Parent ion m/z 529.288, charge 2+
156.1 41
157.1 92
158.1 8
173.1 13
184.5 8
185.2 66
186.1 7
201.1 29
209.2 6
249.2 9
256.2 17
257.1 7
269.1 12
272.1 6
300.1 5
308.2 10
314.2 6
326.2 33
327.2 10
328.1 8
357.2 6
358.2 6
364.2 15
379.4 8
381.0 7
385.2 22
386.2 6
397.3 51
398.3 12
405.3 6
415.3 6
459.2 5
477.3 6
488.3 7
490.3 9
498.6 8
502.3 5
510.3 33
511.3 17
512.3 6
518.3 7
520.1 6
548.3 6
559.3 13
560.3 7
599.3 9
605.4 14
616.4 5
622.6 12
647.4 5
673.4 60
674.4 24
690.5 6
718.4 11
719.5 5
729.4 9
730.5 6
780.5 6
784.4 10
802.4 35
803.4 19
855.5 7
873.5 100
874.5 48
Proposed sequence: ALAEYIAGLH
Confidence: high, 99%
Modifications: none
Intensity explained: 67%
Bonds covered: 8 of 9
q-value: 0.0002
Order taken from the database: A1-L2
Fragment matches:
156.1	y1
157.1	a2
185.2	b2
256.2	b3
269.1	y2
308.2	y3-18
326.2	y3
357.2	a4
385.2	b4
386.2	b4+i
397.3	y4
398.3	y4+i
510.3	y5
548.3	b5
673.4	y6
674.4	y6+i
784.4	y7-18
802.4	y7
803.4	y7+i
855.5	y8-18
873.5	y8
874.5	y8+i

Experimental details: The sample: organism: enrichment culture (Acetobacterium wieringae and Comamonas sp.); material: cells; medium: H2/bicarbonate minimal medium; treatment: no isoprene; time: 10 days. The digestion used trypsin. Fragmentation by HCD; spectra measured on Orbitrap Fusion Lumos. Fragments were measured at unit resolution, so match them within 0.5 m/z.